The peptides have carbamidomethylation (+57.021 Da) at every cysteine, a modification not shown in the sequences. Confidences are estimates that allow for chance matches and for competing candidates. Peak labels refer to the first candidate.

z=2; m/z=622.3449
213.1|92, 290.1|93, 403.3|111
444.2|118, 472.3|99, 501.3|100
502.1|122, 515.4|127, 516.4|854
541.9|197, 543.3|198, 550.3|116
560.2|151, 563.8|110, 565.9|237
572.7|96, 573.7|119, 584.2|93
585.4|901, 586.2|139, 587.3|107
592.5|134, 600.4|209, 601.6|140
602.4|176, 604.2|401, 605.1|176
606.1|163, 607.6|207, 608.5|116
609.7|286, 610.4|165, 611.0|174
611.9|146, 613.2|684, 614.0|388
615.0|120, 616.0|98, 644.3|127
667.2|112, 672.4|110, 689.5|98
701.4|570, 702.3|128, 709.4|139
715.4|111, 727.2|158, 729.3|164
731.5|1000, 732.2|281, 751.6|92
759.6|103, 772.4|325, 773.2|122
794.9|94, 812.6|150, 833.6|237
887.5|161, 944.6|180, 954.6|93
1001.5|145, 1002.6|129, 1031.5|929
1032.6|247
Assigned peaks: y2+ = 290.1 | y3+ = 403.3 | y4+ = 516.4 | y5+ = 644.3 | y6+ = 701.4 | y7+ = 887.5 | y7++ = 444.2 | y8+ = 944.6 | y9+ = 1031.5 | y10++ = 565.9 | b2+ = 213.1 | b5+ = 543.3 | b6+ = 600.4 | b9+ = 954.6 | p-H2O++ = 613.2 | y6+ isotope = 702.3 | y9+ isotope = 1032.6
Best hit: LVSGWGQLLDR (99%)
PTMs: none | Mass error: +2.6 ppm | Intensity explained: 36% | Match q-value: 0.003 | Protein match: Coagulation factor VII (F7, P08709) | Protein positions: 340-350 | Termini: one end was not made by the enzyme

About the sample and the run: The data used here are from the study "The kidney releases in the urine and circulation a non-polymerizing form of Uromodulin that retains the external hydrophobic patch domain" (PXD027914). Sample species: Homo sapiens. Sample details: method: Orbitrap Fusion Lumos, trypsin digest, CID. Protease for the digest: trypsin. Fragmentation mode: CID. Fragment masses are of low resolution, good to about 0.5 m/z.